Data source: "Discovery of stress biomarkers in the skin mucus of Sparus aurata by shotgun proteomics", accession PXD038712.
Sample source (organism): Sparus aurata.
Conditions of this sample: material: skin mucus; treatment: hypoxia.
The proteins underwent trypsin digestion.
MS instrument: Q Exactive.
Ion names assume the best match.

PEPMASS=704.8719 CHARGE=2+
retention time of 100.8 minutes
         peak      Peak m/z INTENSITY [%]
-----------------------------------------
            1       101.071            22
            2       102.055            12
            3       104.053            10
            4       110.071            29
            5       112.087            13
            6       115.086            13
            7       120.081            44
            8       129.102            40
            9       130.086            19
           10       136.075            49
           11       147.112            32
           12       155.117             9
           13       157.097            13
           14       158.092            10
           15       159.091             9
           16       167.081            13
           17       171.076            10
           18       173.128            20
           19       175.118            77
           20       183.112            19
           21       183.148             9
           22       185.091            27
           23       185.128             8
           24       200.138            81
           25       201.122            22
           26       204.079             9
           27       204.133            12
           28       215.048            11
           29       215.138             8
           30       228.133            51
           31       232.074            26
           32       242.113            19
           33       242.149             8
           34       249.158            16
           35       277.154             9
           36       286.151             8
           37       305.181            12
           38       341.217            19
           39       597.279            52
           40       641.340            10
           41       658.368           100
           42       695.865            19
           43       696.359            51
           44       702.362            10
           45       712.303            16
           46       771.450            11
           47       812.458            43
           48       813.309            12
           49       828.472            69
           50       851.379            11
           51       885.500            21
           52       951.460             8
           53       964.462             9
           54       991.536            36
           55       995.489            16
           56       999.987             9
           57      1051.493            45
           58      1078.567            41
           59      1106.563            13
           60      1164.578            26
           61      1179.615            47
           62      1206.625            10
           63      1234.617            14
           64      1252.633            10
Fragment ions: {"175.118": "y1 +R", "597.279": "y4 +YMQ", "712.303": "y5 +D", "228.133": "b2 +NL", "341.217": "b3 +L", "812.458": "b7", "1106.563": "b9 +YM", "1234.617": "b10 +Q", "158.092": "y1-17", "286.151": "y2-17", "851.379": "y6-17", "964.462": "y7-17", "1051.493": "y8-17", "1164.578": "y9-17", "200.138": "a2", "1206.625": "a10", "695.865": "p-18^2+", "696.359": "p-17^2+", "101.071": "immonium Q", "104.053": "immonium M", "112.087": "immonium R-17", "136.075": "immonium Y"}
Top hit: NLLSLRDYMQR (confident)
PTMs: none; Calculated monoisotopic mass: 1407.7293 Da; Precursor error: -0.0 ppm; Matched intensity: 42%; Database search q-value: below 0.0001; Protein match: Periplakin (PPL, A0A671V0I1); Organism: Sparus aurata; Stretches of unproven order: N1-L2, S4-R6, Y8-M9
Apparently also in the isolation window: AC[+57.0215]TSYGIPC[+57.0215]ILR, charge 2, m/z 705.85; its peaks: b2 232.074, y5 658.368, y6 771.450, y7 828.472, y8 991.536, y9 1078.567, y10 1179.615